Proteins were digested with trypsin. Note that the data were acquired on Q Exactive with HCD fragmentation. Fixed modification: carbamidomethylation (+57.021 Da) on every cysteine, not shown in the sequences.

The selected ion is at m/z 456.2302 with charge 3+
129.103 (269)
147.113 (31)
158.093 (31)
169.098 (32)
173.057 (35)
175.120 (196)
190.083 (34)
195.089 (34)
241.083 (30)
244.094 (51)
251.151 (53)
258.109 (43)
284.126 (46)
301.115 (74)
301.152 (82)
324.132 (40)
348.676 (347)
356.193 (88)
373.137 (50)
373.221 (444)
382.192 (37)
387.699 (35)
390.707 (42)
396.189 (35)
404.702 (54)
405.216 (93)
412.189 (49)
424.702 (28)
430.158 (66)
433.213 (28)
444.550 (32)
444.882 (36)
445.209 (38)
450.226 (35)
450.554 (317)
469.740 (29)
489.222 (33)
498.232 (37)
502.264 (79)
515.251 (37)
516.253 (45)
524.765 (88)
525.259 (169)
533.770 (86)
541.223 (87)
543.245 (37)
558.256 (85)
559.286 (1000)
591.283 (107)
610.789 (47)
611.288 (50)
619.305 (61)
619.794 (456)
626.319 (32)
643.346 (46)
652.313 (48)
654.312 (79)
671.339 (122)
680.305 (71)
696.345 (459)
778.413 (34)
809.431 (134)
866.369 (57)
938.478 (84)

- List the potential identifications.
  KGDQELHGEPTR
Match confidence: near certain
Lower-ranked matches: none found

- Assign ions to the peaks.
  559.29 is y5 | 696.35 is y6 | 619.79 is y11^2 | 373.22 is y3 | 348.68 is y6^2 | 450.55 is p-NH3^3 | 175.12 is y1 | 525.26 is y9-NH3^2 | 809.43 is y7 | 671.34 is b6 | 591.28 is y10^2 | 405.22 is y7^2 | 524.77 is y9-H2O^2 | 356.19 is y3-NH3 | 541.22 is b5-NH3 | 533.77 is y9^2 | 558.26 is b5 | 938.48 is y8 | 301.15 is b3 | 502.26 is y4 | 654.31 is b6-NH3 | 301.12 is int GDQ | 430.16 is int GDQE | 404.70 is b7^2 | 251.15 is int LH | 244.09 is int DQ | 373.14 is int DQE | 611.29 is y11-H2O^2+i | 412.19 is b4-NH3 | 610.79 is y11-H2O^2 | 643.35 is a6 | 284.13 is b3-NH3 | 258.11 is int QE | 324.13 is int HGE | 396.19 is b7-NH3^2 | 450.23 is p-H2O^3 | 173.06 is int GD | 195.09 is int HG | 489.22 is b9-NH3^2 | 169.10 is b2-NH3 | 158.09 is y1-NH3 | 469.74 is y8^2 | 433.21 is b8^2 | 424.70 is b8-NH3^2